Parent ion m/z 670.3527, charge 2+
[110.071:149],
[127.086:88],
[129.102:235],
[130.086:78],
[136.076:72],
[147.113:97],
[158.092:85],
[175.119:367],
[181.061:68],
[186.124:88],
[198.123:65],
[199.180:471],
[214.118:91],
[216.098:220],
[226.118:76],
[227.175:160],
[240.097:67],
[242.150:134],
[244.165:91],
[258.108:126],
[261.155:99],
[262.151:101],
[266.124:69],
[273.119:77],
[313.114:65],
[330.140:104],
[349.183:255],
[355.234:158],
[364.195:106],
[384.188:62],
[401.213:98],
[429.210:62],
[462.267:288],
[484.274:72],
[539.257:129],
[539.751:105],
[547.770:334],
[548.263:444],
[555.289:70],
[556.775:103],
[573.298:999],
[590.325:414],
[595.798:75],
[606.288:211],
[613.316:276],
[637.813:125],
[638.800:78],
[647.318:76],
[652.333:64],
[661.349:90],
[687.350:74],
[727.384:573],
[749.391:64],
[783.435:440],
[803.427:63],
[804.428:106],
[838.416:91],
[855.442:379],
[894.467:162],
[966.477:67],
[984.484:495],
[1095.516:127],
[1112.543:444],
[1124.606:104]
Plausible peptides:
1. LLQEQHQLSSR with an M+1 precursor - probable, 90%
PTMs: none; Calculated mass: 1337.7052 Da; Share of listed intensity explained: 67%; Cleavages seen: 10 of 10; Precursor neutral mass: 1338.691 Da (M+1 peak); Residues the ladder does not order: none
Peak assignments: imm. H (110.071), y1-NH3 (158.092), y1 (175.119), a2 (199.180), b2 (227.175), internal-QE-H2O (240.097), internal-LQ (242.150), internal-QE (258.108), y2 (262.151), internal-QH (266.124), y3 (349.183), b3 (355.234), y6²⁺ (364.195), y4 (462.267), b4 (484.274), y9-H2O²⁺ (547.770), y9-NH3²⁺ (548.263), y9²⁺ (556.775), y5-NH3 (573.298), y5 (590.325), y10²⁺ (613.316), prec-NH3²⁺ (661.349), y6 (727.384), b6 (749.391), y7-NH3 (838.416), y7 (855.442), y8-H2O (966.477), y8 (984.484), y9-NH3 (1095.516), y9 (1112.543)

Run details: The sample was sourced from Homo sapiens. Sample conditions: clinical group: histologically normal; time: adult; material: B cells; extract: SDS-PAGE gel protein fractionation; method: gel fractionation, LTQ Orbitrap Elite; fraction: 11. Proteins were proteolysed with trypsin. Note that fragmentation was by HCD.